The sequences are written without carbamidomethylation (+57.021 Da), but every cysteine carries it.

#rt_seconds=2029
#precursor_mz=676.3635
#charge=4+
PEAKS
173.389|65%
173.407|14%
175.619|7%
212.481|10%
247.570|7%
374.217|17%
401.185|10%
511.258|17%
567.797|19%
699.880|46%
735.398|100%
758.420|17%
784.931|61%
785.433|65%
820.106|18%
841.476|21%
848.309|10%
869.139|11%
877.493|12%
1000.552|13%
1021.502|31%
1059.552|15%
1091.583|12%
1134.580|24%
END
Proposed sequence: VFM(ox)KPETTALVANNAVNKGDVLGAAR (good, 90%)
Theoretical neutral mass: 2701.4221 Da
Matched intensity: 66%
Backbone bonds with an ion: 7 of 25
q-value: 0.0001
Protein: Cyclic pyranopterin monophosphate synthase (moaC, A0A0D8FXC7)
Protein positions: 36-61
Organism: Ferrimicrobium acidiphilum
Residues whose order the peaks leave open: V1-A9, N13-V16, N17-K18, G19-L22, G23-R26
Ions assigned:
y15²⁺ 735.398
y16²⁺+i 785.433
y16²⁺ 784.931
y14²⁺ 699.880
b9 1021.502
y17²⁺ 841.476
b10²⁺ 567.797
b9²⁺ 511.258
y8 758.420
y4 374.217
y10 1000.552

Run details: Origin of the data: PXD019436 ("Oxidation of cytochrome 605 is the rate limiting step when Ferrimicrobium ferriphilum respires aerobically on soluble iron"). Sample: Ferrimicrobium acidiphilum DSM 19497. Experimental condition: run type: fraction series; strain: DSM 19497; material: cells; fraction: basic reverse phase fraction 02. Protein cleavage by trypsin. Mass spectrometer: Orbitrap Fusion. Fragmentation method: HCD.